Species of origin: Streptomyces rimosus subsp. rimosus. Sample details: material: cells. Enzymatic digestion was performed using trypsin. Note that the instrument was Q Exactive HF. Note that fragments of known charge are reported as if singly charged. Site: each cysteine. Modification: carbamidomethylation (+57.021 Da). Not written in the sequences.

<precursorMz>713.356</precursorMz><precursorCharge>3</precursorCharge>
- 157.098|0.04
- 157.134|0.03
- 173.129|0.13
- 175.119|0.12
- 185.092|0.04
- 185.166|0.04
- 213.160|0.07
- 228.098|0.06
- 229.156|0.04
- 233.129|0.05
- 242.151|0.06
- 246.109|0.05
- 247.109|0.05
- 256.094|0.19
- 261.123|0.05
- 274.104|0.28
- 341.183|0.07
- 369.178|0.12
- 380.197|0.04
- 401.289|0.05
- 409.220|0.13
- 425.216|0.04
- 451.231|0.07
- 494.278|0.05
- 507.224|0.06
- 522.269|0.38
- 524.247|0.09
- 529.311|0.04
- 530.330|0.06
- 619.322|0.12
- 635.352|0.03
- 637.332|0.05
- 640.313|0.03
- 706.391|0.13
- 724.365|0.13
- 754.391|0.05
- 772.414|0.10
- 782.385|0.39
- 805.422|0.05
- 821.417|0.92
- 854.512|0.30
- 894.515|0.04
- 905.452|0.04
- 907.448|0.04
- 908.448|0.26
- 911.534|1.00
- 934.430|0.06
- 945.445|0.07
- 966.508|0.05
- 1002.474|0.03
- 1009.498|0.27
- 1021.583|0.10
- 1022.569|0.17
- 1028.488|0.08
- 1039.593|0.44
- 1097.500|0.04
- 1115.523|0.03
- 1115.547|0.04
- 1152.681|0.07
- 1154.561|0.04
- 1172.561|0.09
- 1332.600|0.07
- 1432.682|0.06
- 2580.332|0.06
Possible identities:
- IAPPGGAAAPYYTSPSLDFSR (99%)
Modified residues: none
Chemical formula: C98H144N24O30
Calculated monoisotopic mass: 2137.0480 Da
Intensity explained: 35%
Bond coverage: 11 of 20
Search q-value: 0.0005
Residues whose order the peaks leave open: I1-A8, P10-Y11, F19-S20
Assignments: 157.134 = a2 | 175.119 = y1 | 380.197 = int. PPGGA | 409.220 = y3 | 425.216 = int. PGGAAA | 451.231 = int. PPGGAA | 507.224 = y4-NH3 | 524.247 = y4 | 619.322 = y5-H2O | 635.352 = b8 | 637.332 = y5 | 706.391 = b9 | 724.365 = y6 | 821.417 = y7 | 908.448 = y8 | 966.508 = b11 | 1009.498 = y9 | 1154.561 = y10-H2O | 1172.561 = y10 | 1432.682 = y12